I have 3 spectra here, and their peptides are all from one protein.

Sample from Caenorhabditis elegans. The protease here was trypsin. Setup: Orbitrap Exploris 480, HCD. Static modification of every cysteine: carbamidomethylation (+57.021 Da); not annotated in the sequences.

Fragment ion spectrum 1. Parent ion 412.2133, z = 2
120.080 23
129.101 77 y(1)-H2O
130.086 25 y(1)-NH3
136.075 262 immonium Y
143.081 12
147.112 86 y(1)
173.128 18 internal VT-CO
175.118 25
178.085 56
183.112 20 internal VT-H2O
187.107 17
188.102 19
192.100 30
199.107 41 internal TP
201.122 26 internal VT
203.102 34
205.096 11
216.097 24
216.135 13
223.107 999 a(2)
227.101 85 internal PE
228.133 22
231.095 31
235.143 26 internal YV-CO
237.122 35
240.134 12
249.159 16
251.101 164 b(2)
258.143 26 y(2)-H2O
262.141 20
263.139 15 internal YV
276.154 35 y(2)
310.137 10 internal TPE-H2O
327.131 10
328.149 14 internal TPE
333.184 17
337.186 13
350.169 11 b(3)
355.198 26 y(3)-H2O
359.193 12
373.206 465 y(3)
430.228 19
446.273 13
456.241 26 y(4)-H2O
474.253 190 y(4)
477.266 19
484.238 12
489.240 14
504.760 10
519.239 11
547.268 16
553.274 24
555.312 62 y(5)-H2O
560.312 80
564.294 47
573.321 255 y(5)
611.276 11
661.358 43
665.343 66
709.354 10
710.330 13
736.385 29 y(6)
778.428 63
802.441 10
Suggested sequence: SYVTPEK
Confidence: high, 99%

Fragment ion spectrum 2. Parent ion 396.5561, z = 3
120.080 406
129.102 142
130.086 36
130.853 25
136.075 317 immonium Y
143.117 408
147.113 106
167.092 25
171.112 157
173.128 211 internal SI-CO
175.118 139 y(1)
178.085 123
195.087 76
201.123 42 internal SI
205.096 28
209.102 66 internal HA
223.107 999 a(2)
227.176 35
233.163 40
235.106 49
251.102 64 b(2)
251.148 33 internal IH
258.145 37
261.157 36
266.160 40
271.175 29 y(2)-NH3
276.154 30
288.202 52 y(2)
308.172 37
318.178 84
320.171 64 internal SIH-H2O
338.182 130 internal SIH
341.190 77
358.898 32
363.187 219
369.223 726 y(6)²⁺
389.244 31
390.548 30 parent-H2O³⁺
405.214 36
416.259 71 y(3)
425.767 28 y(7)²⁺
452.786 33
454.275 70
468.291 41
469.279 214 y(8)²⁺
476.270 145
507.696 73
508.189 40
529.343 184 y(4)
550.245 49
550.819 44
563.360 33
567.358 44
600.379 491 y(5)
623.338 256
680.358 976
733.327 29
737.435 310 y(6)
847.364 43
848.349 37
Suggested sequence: SYSIHALQLR
Confidence: high, 99%

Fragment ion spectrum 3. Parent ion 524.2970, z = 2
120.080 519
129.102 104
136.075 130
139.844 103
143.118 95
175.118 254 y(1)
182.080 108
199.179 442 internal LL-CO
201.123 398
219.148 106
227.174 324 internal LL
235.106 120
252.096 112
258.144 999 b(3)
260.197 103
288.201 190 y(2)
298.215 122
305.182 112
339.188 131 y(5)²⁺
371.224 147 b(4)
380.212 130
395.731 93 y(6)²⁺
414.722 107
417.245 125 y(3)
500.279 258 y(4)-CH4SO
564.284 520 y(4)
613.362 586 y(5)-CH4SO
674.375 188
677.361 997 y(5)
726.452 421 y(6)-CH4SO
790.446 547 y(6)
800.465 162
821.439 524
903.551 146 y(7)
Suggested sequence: SGLLLM[+15.9949]ELR
Confidence: high, 99%

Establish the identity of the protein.
NADAR domain-containing protein (sna-3, Q9GYR5).

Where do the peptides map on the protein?
SYSIHALQLR (95-104), SYVTPEK (362-368), SGLLLMELR (393-401).

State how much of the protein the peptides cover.
The peptides cover 26 of the 937 residues, i.e. 3%.